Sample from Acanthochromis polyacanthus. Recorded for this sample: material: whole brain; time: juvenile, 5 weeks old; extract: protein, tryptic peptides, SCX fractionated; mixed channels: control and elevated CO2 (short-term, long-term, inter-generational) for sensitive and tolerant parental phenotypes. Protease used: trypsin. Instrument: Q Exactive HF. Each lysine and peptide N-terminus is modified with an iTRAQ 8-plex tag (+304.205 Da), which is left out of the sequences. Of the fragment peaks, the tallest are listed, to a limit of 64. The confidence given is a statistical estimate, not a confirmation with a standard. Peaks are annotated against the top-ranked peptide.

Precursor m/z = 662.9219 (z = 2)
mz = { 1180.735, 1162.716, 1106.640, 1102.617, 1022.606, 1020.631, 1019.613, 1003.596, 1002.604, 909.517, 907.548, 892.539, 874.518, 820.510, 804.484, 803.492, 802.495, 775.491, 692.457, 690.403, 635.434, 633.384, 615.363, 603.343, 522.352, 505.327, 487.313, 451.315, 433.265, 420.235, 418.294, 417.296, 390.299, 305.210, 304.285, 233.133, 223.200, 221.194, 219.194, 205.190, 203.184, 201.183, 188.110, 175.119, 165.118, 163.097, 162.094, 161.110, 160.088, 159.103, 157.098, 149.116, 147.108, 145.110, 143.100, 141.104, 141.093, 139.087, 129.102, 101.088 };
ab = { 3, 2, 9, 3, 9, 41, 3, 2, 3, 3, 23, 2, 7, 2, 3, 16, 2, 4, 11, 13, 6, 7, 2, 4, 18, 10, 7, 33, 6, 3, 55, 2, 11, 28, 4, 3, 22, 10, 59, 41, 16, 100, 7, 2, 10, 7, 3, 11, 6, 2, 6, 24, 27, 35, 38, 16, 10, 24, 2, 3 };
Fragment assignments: 305.21 [tag ion], 390.30 [a_1], 418.29 [b_1], 451.32 [y_1], 487.31 [b_2-H2O], 505.33 [b_2], 522.35 [y_2], 633.38 [b_3], 635.43 [y_3], 690.40 [b_4], 692.46 [y_4], 775.49 [a_5], 803.49 [b_5], 820.51 [y_5], 874.52 [b_6], 907.55 [y_6]
Ranking:
1. LSQGIAK, near certain, 99%
Elemental formula: C45[13C]14H105N15[15N]2O16 | Monoisotopic mass: 1323.8336 Da | Precursor error: -3.3 ppm | Intensity explained: 30% | Cleavages seen: 6 of 6 | Source protein: Ubiquinol-cytochrome c reductase core protein 2a (A0A3Q1FGR6) | Position in protein: 315-321 | Organism: Acanthochromis polyacanthus